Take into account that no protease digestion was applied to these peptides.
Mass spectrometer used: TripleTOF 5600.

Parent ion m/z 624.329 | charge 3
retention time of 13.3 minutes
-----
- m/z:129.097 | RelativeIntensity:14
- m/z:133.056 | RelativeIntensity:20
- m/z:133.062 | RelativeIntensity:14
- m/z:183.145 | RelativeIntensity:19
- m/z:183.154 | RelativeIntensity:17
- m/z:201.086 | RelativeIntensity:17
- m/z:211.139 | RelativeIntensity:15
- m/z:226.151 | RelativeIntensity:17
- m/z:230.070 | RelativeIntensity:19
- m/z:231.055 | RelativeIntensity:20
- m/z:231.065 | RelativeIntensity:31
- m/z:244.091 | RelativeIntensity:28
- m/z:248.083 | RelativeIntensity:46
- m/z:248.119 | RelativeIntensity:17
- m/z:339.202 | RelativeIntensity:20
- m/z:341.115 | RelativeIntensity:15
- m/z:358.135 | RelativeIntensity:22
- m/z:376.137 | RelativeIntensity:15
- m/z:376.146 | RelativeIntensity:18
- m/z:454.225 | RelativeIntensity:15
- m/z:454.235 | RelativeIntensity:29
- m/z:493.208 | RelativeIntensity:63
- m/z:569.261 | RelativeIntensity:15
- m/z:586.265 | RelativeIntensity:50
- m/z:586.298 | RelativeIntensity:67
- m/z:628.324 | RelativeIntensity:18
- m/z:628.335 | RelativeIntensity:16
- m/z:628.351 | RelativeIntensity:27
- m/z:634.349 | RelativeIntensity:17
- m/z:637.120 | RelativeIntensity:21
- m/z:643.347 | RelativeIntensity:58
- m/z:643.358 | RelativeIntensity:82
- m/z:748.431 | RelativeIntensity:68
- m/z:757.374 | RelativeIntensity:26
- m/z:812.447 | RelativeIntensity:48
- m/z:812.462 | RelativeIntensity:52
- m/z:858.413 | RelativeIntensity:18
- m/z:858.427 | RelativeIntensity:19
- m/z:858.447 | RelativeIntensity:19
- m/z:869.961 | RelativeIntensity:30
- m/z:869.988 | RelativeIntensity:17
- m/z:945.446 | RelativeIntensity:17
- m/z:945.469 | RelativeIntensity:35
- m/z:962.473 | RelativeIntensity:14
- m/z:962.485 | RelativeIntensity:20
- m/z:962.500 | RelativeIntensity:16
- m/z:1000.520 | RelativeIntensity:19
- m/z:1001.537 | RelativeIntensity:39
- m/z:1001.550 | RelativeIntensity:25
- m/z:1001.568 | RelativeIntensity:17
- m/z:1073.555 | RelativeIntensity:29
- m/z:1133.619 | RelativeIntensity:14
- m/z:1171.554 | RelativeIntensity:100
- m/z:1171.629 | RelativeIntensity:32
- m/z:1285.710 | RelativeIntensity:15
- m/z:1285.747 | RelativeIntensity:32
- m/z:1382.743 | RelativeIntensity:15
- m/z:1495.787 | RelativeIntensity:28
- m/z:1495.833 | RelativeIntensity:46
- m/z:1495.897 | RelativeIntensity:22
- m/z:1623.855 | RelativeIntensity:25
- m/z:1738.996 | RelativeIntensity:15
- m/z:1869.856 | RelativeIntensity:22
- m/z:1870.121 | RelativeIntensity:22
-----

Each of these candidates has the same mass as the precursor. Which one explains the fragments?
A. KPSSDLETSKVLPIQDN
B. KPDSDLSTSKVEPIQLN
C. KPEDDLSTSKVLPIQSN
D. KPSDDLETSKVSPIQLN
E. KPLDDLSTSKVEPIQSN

Choose A, KPSSDLETSKVLPIQDN. Matched ions (b and y): 18 for A, 4 for B, 3 for C, 3 for D and 4 for E.

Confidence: 99%
Ion assignments:
133.062 y(1)
248.083 y(2)
376.146 y(3)
586.298 y(5)
226.151 b(2)
628.335 b(6)
757.374 b(7)
858.427 b(8)
945.446 b(9)
1073.555 b(10)
1285.710 b(12)
643.358 b(12) 2+
1382.743 b(13)
1495.833 b(14)
748.431 b(14) 2+
1623.855 b(15)
812.447 b(15) 2+
869.961 b(16) 2+
230.070 y(2)-H2O
231.065 y(2)-NH3
358.135 y(3)-H2O
569.261 y(5)-NH3
634.349 b(12)-H2O 2+
339.202 int(PIQ)
454.225 int(PIQD)